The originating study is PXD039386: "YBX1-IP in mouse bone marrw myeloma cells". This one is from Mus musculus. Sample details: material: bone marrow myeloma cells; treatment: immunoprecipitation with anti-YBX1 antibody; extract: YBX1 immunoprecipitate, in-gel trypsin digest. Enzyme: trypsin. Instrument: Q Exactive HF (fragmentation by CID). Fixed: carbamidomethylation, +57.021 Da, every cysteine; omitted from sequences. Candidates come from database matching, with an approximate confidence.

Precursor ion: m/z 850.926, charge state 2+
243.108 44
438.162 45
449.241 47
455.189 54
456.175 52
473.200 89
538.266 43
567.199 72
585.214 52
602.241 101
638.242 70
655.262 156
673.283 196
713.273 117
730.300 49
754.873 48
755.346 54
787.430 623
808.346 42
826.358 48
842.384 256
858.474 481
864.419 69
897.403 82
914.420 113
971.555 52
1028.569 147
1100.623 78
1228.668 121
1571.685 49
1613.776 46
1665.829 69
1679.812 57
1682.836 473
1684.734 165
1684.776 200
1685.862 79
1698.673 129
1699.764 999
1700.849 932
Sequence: QNTEEAGLAPLQNSTK - high
Calculated monoisotopic mass: 1699.8377 Da
Bonds covered: 8 of 15
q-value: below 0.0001
From protein: Cell division cycle protein 16 homolog (Cdc16, Q8R349)
Stretches of unproven order: Q1-N2, T3-E4, P10-Q12, N13-K16
Explained peaks:
243.108 44 b2
438.162 45 ?
449.241 47 y4
455.189 54 b4-H2O
456.175 52 b4-NH3
473.200 89 b4
538.266 43 ?
567.199 72 ?
585.214 52 b5-NH3
602.241 101 b5
638.242 70 ?
655.262 156 b6-H2O
673.283 196 b6
713.273 117 b7-NH3
730.300 49 b7
754.873 48 ?
755.346 54 ?
787.430 623 y7
808.346 42 ?
826.358 48 b8-NH3
842.384 256 ?
858.474 481 y8
864.419 69 ?
897.403 82 b9-NH3
914.420 113 b9
971.555 52 y9
1028.569 147 y10
1100.623 78 ?
1228.668 121 y12
1571.685 49 ?
1613.776 46 ?
1665.829 69 ?
1679.812 57 ?
1682.836 473 ?
1684.734 165 ?
1684.776 200 ?
1685.862 79 ?
1698.673 129 ?
1699.764 999 ?
1700.849 932 precursor